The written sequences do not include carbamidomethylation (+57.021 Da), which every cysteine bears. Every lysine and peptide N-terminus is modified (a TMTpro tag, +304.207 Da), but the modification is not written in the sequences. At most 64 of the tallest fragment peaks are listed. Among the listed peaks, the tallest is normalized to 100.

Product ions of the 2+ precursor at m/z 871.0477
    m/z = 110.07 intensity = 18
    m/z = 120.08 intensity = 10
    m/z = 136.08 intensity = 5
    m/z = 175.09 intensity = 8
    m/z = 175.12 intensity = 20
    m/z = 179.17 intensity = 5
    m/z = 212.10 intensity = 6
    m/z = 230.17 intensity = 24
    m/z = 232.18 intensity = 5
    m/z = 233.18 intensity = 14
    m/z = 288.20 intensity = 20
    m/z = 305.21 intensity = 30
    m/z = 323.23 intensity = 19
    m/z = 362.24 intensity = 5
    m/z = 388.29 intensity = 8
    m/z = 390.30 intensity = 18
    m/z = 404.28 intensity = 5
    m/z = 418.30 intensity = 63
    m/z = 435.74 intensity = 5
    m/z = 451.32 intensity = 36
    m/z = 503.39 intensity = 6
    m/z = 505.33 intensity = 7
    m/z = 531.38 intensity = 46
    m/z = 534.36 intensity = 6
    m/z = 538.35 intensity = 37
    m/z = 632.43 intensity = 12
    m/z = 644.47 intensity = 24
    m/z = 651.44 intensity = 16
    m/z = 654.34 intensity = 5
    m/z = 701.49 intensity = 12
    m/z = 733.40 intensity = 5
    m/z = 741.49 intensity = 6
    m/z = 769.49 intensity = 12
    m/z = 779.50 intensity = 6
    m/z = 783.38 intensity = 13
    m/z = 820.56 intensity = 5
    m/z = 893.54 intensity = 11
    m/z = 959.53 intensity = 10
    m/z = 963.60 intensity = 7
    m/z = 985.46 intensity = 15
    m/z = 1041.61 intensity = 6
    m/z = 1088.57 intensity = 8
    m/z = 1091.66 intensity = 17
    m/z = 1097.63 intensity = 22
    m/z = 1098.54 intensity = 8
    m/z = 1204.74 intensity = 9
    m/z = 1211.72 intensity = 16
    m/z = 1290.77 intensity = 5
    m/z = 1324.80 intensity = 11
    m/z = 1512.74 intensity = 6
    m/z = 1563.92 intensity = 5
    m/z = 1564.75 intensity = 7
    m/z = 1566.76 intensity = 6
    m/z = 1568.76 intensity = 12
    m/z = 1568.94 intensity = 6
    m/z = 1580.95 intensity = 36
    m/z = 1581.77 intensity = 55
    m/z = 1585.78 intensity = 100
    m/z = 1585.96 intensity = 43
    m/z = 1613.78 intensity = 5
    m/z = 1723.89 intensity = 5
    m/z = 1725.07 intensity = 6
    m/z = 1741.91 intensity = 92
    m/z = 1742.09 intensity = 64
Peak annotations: b1 at 418.30, b2 at 531.38, y2 at 538.35, y1 at 451.32, whole tag at 305.21, b3 at 644.47, y7 at 1097.63, a1 at 390.30, y3 at 651.44, b4 at 701.49, y5 at 893.54, imm. F at 120.08, a2 at 503.39, y4 at 779.50, b9 at 1290.77
Top hit: LILGFNQISK
Chance of being right: 99%
PTMs: only the fixed ones
Elemental formula: C69[13C]14H139N15[15N]4O20
Mass error: +0.8 ppm
Explained intensity: 30%
Bonds covered: 9 of 9
Species: Python bivittatus
Order not shown by the fragments: none

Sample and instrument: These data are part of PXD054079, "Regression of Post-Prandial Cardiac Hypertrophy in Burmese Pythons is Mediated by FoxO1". The sample is from Python bivittatus. Sample details: material: heart ventricle tissue; mixed: pooled feeding timepoints (TMT multiplex). Peptides were generated by digestion with trypsin. Acquisition was done on Q Exactive HF-X. Fragments with a clear isotope pattern were recalculated as singly charged ions.